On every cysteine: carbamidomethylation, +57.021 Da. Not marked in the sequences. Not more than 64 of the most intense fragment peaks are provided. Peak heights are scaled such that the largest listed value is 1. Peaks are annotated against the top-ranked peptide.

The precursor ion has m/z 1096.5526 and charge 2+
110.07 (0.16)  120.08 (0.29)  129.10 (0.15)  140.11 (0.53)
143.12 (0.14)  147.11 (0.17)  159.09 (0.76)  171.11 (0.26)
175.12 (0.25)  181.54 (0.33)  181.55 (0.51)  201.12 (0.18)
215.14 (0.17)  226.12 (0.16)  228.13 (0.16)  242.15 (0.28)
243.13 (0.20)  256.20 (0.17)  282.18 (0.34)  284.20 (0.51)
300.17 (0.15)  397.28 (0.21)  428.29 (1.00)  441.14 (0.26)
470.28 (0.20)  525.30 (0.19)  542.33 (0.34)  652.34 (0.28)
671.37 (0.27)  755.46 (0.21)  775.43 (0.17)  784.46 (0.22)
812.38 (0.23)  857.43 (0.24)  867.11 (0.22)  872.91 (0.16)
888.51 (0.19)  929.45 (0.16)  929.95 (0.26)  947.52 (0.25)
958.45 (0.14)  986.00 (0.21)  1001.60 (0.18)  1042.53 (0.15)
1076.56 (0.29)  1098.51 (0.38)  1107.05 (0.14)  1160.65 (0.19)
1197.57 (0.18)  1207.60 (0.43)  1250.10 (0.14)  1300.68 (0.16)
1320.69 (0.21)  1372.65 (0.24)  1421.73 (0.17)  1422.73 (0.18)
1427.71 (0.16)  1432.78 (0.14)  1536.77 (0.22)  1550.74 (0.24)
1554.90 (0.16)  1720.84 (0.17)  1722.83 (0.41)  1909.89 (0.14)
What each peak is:
* 147.11 = y1 +K
* 428.29 = y3 +PK(+56.03)
* 542.33 = y4 +N
* 671.37 = y5 +E
* 784.46 = y6 +L
* 947.52 = y7 +Y
* 1076.56 = y8 +E
* 1207.60 = y9 +M
* 1320.69 = y10 +L
* 1421.73 = y11 +T
* 1536.77 = y12 +D
* 1722.83 = y14 +GE
* 171.11 = b2 +GI
* 284.20 = b3 +I
* 470.28 = b4 +W
* 129.10 = y1-18
* 525.30 = y4-17
* 143.12 = a2
* 256.20 = a3
* 215.14 = int TL
* 243.13 = int LE
* 282.18 = int PK(+56.03)
* 300.17 = int IW
* 159.09 = imm(W)
* 1422.73 = y11 isotope
Best hit: GIIWGEDTLMEYLENPK(+56.03)K
Estimated confidence: good, 90%
Elemental formula: C100H154N22O31S; Backbone bonds with an ion: 14 of 17; Protein: Cytochrome c (CYCS, P99999); Residues: 57-74; Neutral mass: 2191.091 Da; Order not shown by the fragments: G1-I2, G5-E6, P16-K17

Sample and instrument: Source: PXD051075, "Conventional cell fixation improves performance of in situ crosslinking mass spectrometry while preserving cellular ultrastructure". The study covers Escherichia coli and Homo sapiens. Sample conditions: strain: A549; material: cells; treatment: no fixation; dose: 1 mM labeling reagent; time: 30 min labeling; medium: Ham's F-12K with 10% FBS. Digested with trypsin. Mass spectrometer Orbitrap Eclipse, fragmentation HCD.